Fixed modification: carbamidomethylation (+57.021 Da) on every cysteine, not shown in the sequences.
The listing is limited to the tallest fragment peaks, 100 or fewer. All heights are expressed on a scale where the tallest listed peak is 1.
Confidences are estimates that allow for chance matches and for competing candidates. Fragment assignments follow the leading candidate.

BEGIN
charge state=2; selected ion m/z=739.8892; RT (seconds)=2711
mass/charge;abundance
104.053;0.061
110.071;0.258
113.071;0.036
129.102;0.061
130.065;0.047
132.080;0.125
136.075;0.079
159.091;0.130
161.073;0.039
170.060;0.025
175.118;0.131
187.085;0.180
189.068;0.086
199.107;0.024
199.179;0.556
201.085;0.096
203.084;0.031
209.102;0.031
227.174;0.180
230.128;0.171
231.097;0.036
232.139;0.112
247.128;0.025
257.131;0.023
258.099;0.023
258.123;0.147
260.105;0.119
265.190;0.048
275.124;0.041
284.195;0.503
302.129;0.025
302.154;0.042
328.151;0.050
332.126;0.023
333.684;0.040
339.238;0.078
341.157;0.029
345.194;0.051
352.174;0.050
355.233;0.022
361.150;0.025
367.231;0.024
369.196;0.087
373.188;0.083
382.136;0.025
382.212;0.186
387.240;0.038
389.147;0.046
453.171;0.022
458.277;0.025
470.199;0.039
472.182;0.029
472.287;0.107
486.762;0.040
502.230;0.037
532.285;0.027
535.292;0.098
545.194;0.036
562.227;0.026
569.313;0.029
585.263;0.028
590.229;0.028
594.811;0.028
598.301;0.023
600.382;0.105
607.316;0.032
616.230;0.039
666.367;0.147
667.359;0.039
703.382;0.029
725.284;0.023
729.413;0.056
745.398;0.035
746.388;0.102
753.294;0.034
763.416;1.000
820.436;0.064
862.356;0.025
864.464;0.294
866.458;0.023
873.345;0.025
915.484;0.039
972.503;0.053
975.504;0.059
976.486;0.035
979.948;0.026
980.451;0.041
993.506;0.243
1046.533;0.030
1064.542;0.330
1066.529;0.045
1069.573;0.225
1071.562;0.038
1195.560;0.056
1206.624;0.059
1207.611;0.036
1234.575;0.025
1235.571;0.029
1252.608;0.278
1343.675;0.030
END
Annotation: Imm-M at 104.05 | Imm-H at 110.07 | int. GM-CO at 161.07 | y1 at 175.12 | int. GM at 189.07 | int. TP at 199.11 | a2 at 199.18 | int. AE at 201.09 | int. MA at 203.08 | b2 at 227.17 | int. ET at 231.10 | y2 at 232.14 | int. GMA at 260.11 | b3 at 284.20 | int. IGM at 302.15 | int. ETP at 328.15 | int. MAE at 332.13 | y3-NH3 at 352.17 | y3 at 369.20 | int. IGMA at 373.19 | y7++ at 382.21 | int. GMAE at 389.15 | int. PPSLH at 532.29 | y5 at 569.31 | y11++ at 598.30 | y6 at 666.37 | y7-NH3 at 746.39 | y7 at 763.42 | y8 at 864.46 | y9-H2O at 975.50 | y9-NH3 at 976.49 | y9 at 993.51 | y10-H2O at 1046.53 | y10 at 1064.54 | y12-NH3 at 1235.57 | y12 at 1252.61
Interpretation: LIGMAETPPSLHGR
Confidence in the match: near certain, 99%
Runners-up: none close
Mods: none; Formula: C64H107N19O19S; Precursor error: -4.9 ppm; Explained intensity: 62%; Bonds covered: 11 of 13; Protein: CHASE3 domain-containing protein (NITMOv2_4532, A0A0K2GJ01); Location: 96-109; Species: Nitrospira moscoviensis
Apparently also in the isolation window: AWYDEHAHHPGWEKPSLR, charge 3, m/z 739.35; its peaks: b2 at 258.12 | y4 at 472.29 | y5 at 600.38 | b7 at 873.35 | y9 at 1069.57 | y10 at 1206.62

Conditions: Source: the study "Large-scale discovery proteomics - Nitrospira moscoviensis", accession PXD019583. The sample was taken from Nitrospira moscoviensis. Enzyme: trypsin. Recorded on Q Exactive.